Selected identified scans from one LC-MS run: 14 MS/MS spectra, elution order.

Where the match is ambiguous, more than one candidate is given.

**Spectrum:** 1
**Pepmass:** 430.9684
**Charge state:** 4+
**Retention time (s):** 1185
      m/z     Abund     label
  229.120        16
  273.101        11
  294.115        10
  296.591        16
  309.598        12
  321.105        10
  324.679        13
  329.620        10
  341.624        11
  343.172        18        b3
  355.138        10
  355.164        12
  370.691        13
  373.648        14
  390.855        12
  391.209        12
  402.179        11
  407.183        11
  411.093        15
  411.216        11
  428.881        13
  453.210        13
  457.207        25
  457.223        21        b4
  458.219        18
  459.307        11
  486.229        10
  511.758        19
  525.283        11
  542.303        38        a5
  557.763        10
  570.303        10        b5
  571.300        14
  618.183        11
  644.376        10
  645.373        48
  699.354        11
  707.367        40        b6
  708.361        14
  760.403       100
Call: RADNIHWQHTDVTK [probable, 90%]
Molecular formula: C74H113N25O23
Protein: Multifunctional fusion protein (cysC, A0A0H3C9Q7)
Organism: Caulobacter vibrioides

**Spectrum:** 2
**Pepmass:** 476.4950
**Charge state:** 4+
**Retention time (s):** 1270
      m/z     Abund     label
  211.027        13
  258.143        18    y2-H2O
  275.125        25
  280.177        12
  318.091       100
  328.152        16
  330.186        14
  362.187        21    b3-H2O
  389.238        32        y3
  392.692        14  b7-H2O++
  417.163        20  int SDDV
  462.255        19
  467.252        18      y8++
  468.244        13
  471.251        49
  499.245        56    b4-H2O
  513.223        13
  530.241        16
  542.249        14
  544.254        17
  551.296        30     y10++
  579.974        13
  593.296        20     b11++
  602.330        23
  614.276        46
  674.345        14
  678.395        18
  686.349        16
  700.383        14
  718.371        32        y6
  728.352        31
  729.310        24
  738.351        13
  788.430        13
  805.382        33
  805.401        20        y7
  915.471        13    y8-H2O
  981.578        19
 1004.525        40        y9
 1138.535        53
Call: EIHHAVDPAKSDDVLEK [probable, 90%]
Molecular formula: C82H131N23O29
Protein: Integral membrane protein (CCNA_00352, A0A0H3C4C4)
Organism: Caulobacter vibrioides

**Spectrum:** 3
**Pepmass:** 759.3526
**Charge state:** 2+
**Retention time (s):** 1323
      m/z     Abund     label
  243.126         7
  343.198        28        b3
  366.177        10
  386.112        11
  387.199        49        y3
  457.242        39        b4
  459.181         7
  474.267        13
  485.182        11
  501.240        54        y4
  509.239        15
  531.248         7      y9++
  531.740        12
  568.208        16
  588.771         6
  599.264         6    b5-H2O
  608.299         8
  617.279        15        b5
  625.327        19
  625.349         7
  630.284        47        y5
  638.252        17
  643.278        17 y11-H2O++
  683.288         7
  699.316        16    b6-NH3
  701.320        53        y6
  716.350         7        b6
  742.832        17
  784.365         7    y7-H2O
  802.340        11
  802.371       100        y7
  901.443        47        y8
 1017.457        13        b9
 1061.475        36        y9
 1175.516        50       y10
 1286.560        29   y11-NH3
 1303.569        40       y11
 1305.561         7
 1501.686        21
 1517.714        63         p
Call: TLQNC[Carbamidomethyl]VTAENPDR [confident, 99%]
Molecular formula: C60H100N20O24S
Protein: 2-oxoglutarate-dependent ethylene/succinate-forming enzyme (CCNA_00200, A0A0H3C4P2)
Organism: Caulobacter vibrioides

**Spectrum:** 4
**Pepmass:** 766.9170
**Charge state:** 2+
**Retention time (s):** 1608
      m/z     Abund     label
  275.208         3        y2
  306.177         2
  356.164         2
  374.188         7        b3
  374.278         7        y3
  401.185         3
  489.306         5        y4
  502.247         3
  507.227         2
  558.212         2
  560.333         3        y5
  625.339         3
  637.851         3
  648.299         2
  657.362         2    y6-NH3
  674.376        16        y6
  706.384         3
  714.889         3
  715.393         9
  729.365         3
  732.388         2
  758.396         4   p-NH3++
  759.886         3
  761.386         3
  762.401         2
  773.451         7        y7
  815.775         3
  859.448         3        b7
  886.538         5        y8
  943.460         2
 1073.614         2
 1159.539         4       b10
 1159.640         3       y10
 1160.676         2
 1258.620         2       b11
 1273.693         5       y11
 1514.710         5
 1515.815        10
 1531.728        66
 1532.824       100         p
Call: MKNSWLVNADVKK [confident, 99%]
Molecular formula: C68H113N19O19S
Protein: OmpW family outer membrane cation channel (ompW, A0A0H3C811)
Organism: Caulobacter vibrioides

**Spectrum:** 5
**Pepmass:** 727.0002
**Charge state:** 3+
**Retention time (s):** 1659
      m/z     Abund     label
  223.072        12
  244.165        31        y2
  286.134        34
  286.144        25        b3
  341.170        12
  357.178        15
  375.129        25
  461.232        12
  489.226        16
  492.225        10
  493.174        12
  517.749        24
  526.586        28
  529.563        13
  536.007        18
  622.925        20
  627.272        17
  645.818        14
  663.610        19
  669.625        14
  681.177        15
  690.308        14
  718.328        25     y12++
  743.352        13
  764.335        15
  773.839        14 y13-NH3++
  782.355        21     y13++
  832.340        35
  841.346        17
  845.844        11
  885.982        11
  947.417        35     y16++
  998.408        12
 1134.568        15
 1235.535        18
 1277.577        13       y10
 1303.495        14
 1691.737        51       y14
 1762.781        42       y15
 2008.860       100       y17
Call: GIDMAQQGTHPNHWC[Carbamidomethyl]MAPK [probable, 90%]
Molecular formula: C92H139N29O27S3
Protein: Cytosine-specific methyltransferase (CCNA_01085, A0A0H3C5I3)
Organism: Caulobacter vibrioides

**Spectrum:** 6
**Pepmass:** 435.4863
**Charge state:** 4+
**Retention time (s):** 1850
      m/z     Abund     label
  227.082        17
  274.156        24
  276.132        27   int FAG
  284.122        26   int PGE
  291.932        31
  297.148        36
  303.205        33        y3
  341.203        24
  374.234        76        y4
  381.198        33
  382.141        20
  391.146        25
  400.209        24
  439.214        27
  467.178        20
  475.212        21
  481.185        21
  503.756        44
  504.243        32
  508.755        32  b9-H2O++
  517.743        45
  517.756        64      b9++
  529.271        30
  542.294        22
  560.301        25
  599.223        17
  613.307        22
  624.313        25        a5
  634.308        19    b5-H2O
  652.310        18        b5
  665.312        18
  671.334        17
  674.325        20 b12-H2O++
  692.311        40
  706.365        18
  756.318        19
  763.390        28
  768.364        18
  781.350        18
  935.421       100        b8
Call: DKDRHPGEVLAFAGVK [probable, 90%]
Molecular formula: C77H123N23O23
Protein: Methyltransferase (CCNA_01415, A0A0H3C813)
Organism: Caulobacter vibrioides

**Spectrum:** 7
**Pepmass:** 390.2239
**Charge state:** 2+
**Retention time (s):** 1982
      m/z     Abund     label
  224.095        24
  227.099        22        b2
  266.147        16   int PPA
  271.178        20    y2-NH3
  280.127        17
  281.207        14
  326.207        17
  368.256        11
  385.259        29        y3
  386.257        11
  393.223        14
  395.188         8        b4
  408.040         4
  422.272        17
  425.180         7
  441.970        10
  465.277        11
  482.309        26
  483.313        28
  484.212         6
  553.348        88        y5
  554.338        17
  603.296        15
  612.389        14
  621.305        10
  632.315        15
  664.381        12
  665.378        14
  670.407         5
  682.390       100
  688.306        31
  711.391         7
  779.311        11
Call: [Acetyl]-SPPAPLR [probable, 85%]; or something else [unlikely, 15%]
Molecular formula: C35H58N10O10
Protein: Carbon-nitrogen hydrolase family protein (CCNA_00871, A0A0H3C805)
Organism: Caulobacter vibrioides

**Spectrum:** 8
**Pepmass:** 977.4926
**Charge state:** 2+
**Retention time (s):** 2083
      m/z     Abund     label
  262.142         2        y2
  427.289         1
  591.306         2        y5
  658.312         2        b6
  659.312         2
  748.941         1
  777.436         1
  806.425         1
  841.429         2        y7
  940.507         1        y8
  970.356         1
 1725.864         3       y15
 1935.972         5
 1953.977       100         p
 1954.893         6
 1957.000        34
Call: LDDDKAQDIVHIDLTDK [probable, 90%]
Molecular formula: C83H136N22O32
Protein: Ribosomal silencing factor RsfS (rsfS, A0A0H3CCI2)
Organism: Caulobacter vibrioides

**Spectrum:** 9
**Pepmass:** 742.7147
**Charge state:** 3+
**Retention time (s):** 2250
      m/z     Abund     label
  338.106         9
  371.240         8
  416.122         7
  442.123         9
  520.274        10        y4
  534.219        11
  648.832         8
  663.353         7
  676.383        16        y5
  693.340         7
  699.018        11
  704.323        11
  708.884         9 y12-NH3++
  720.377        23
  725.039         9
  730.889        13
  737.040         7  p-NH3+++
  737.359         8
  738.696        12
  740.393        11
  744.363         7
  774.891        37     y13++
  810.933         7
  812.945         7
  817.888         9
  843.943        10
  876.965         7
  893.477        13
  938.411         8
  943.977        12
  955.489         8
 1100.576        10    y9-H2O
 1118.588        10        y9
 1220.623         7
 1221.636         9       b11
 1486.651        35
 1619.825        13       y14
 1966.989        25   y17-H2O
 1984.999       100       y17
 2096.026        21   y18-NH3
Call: IQTYTADTITLDVDRPEFK [probable, 90%]
Molecular formula: C99H156N24O34
Protein: NeuB-family N-acetylneuraminate synthase (CCNA_02961, A0A0H3CBW2)
Organism: Caulobacter vibrioides

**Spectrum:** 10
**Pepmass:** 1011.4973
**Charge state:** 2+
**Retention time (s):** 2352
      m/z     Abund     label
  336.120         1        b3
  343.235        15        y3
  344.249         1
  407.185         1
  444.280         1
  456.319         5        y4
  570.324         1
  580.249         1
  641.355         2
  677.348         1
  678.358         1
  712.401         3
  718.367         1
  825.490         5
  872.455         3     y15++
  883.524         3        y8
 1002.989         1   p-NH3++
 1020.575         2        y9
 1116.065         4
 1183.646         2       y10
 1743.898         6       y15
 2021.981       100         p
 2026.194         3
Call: YDGVLC[Carbamidomethyl]MYHDQALIPVK [probable, 90%]
Molecular formula: C91H140N22O26S2
Protein: 4-hydroxythreonine-4-phosphate dehydrogenase (pdxA, Q9A7N4)
Organism: Caulobacter vibrioides

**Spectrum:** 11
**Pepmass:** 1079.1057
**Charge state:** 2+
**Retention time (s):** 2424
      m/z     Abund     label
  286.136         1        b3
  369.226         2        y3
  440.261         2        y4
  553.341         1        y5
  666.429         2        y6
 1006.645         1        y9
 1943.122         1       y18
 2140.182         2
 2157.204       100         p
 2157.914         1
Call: VDAVISHNSIDQVILIAPPR [probable, 90%]
Molecular formula: C96H161N27O29
Protein: Host cell attachment protein (CCNA_02604, A0A0H3CAZ2)
Organism: Caulobacter vibrioides

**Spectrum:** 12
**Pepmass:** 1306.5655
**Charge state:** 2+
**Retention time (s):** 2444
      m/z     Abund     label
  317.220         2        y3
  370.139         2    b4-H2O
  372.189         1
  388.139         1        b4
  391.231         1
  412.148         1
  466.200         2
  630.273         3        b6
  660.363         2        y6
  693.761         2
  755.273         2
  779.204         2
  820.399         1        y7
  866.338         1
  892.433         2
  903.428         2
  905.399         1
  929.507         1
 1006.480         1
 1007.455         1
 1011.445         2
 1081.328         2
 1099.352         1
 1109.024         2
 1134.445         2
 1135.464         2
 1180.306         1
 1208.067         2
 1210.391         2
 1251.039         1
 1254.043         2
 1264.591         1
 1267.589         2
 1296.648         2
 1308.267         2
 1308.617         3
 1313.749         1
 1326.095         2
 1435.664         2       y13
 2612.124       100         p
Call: DGSQLEC[Carbamidomethyl]INC[Carbamidomethyl]GLC[Carbamidomethyl]VDAC[Carbamidomethyl]DDILGK [probable, 90%]
Molecular formula: C103H170N30O41S4
Protein: Polyferredoxin protein fixG (fixG, A0A0H3C861)
Organism: Caulobacter vibrioides

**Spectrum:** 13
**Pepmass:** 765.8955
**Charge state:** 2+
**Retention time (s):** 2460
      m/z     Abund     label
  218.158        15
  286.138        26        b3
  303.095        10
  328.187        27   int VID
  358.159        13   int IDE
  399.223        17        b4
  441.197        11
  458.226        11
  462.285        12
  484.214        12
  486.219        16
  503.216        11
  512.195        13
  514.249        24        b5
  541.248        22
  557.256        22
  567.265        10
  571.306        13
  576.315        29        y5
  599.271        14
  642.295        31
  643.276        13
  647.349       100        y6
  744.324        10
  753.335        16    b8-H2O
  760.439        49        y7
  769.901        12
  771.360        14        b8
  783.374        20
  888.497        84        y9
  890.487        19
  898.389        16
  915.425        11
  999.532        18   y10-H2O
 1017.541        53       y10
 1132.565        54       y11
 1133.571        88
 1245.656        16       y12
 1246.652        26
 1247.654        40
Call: GEVIDEGALANMLAK [confident, 99%]
Molecular formula: C65H111N17O23S
Protein: Gluconate 2-dehydrogenase/glyoxylate reductase/hydroxypyruvate reductase (CCNA_03838, A0A0H3CE75)
Organism: Caulobacter vibrioides

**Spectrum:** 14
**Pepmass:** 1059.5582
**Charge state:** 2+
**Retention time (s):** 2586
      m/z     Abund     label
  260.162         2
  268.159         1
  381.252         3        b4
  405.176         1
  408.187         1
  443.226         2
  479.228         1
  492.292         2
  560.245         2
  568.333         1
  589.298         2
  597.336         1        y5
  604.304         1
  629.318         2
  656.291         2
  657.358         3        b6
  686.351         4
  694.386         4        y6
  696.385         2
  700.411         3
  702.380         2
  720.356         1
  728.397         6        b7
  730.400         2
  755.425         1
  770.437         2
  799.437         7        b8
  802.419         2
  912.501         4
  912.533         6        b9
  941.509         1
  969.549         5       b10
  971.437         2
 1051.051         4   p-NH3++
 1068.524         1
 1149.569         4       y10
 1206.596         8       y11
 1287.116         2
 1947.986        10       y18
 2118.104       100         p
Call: LGPIFEAAIGPDGWPEHLAK [probable, 90%]
Molecular formula: C100H148N24O27
Protein: Truncated hemoglobin (CCNA_03152, A0A0H3CE28)
Organism: Caulobacter vibrioides

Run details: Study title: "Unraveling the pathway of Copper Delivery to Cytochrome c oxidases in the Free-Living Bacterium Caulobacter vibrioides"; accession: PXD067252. This sample is of Caulobacter vibrioides NA1000 origin. Recorded for this sample: strain: NA1000; material: whole cells. Proteolytic enzyme: trypsin. Data acquired on timsTOF Pro.